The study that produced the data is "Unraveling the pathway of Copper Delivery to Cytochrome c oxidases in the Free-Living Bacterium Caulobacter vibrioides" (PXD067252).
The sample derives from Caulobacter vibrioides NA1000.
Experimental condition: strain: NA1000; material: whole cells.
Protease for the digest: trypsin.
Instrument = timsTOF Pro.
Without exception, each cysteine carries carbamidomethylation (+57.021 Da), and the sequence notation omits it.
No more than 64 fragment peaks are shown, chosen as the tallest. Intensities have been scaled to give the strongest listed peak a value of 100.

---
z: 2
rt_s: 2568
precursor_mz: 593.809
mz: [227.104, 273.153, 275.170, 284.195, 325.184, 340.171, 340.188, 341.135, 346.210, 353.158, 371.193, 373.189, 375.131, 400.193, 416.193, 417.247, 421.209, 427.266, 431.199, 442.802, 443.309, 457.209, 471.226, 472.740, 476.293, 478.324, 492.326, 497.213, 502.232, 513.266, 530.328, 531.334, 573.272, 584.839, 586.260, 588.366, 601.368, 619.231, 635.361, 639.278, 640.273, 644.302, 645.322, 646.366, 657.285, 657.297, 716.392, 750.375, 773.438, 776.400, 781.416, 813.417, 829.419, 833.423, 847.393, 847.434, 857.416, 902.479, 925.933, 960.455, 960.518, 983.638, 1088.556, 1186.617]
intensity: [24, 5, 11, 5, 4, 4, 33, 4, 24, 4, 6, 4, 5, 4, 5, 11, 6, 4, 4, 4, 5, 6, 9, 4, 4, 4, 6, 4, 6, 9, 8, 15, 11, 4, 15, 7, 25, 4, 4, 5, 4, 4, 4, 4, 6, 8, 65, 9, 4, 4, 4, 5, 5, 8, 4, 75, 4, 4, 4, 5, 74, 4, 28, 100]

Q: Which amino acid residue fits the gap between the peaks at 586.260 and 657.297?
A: Difference 71.037, in line with alanine (A) (residue mass 71.037).

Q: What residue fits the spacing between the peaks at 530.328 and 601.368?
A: A gap of 71.040 fits alanine (A), residue mass 71.037.

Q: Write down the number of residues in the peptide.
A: Residue count: 12.

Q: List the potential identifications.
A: PELMDALAAAGK
Confidence: 99%

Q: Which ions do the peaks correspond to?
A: b2 at 227.104, y3 at 275.170, b3 at 340.188, y4 at 346.210, internal DALA at 371.193, y5 at 417.247, internal LMDA at 431.199, b4 at 471.226, y6 at 530.328, b5 at 586.260, y7 at 601.368, b6-H2O at 639.278, b6 at 657.297, y8 at 716.392, y9-H2O at 829.419, y9 at 847.434, y10 at 960.518, parent at 1186.617

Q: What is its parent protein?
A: Electron transfer flavoprotein subunit alpha (CCNA_00763, A0A0H3C7R1), residues 302 to 313.

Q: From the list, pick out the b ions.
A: b2, b3, b4, b5 and b6.

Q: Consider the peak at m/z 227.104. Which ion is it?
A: m/z 227.104 corresponds to b2, i.e. the first 2 residues (PE), charge 1+.